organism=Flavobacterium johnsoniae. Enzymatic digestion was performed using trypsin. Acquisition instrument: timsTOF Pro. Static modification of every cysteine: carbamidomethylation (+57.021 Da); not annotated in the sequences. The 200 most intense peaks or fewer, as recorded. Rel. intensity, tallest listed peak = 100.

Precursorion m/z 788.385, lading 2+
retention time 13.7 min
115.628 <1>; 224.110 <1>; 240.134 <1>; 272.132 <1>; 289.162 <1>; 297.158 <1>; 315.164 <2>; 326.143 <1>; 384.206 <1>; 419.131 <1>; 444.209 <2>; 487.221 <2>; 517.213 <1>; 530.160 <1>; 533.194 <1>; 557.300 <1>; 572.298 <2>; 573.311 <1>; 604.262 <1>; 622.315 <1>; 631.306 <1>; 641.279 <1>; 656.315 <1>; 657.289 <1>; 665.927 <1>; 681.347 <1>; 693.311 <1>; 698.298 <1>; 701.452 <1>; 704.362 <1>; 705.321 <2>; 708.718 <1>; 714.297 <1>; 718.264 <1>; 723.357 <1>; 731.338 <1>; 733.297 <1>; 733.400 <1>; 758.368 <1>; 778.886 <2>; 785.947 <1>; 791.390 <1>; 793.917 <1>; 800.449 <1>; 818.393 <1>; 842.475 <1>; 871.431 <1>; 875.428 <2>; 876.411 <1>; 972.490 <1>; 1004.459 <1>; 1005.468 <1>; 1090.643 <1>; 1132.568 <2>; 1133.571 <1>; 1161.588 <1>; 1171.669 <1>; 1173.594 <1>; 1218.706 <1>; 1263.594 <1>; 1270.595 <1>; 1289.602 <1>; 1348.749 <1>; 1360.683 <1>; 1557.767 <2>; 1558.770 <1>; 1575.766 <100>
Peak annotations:
y2 +NR: 289.16
y5 +AED: 604.26
y6 +T: 705.32
y7 +L: 818.39
y8 +G: 875.43
y9 +E: 1004.46
y10 +K: 1132.57
y11(2+) +E: 631.31
y12 +V: 1360.68
b3 +NTV: 315.16
b4 +E: 444.21
b5 +K: 572.30
b7 +EG: 758.37
b9 +LT: 972.49
y2-17: 272.13
b3-18: 297.16
b12-17: 1270.60
parent: 1575.77
y10+i: 1133.57
Top candidate: NTVEKEGLTAEDNR (prob. 90%)
Formula: C63H106N20O27
Theoretical neutral mass: 1574.7536 Da
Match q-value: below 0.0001
Precursor neutral mass: 1574.755 Da
Residues whose order the peaks leave open: N1-T2, A10-D12, N13-R14